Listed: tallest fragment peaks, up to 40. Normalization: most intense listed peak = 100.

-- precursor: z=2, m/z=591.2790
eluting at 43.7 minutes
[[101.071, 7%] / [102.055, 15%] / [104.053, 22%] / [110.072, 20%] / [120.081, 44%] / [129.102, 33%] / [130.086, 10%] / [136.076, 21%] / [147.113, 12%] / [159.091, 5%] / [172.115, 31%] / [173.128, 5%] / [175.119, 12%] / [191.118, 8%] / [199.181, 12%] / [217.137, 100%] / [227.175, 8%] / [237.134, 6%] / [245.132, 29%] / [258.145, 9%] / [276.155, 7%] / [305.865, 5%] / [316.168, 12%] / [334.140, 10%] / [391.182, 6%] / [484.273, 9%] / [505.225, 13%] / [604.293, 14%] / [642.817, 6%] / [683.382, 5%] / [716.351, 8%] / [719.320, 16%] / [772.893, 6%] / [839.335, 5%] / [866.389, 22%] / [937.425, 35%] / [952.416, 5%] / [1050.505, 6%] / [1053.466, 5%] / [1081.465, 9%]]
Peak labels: 102.055: imm(E), 104.053: imm(M), 120.081: imm(F), 129.102: y1-H2O, 130.086: y1-NH3, 147.113: y1, 217.137: a2, 245.132: b2, 258.145: y2-H2O, 276.155: y2, 316.168: b3, 334.140: int(AFD), 391.182: y3, 505.225: y4, 604.293: y5, 719.320: y6, 866.389: y7, 937.425: y8, 1050.505: y9
Ranking: {"MLAFDVNDEK": "99%"}
Modified residues: none; Share of listed intensity explained: 68%; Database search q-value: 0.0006; Source protein: Alpha-1-acid glycoprotein 1 (ORM1, P02763); Organism: Homo sapiens; Precursor neutral mass: 1180.543 Da; Termini: one end was not made by the enzyme; Order not fixed by the main ion series: none

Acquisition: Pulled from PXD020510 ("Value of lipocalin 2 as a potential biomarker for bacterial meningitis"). The biological material was derived from Homo sapiens. Experimental condition: material: cerebrospinal fluid. Digested with trypsin. Acquisition instrument: Q Exactive HF.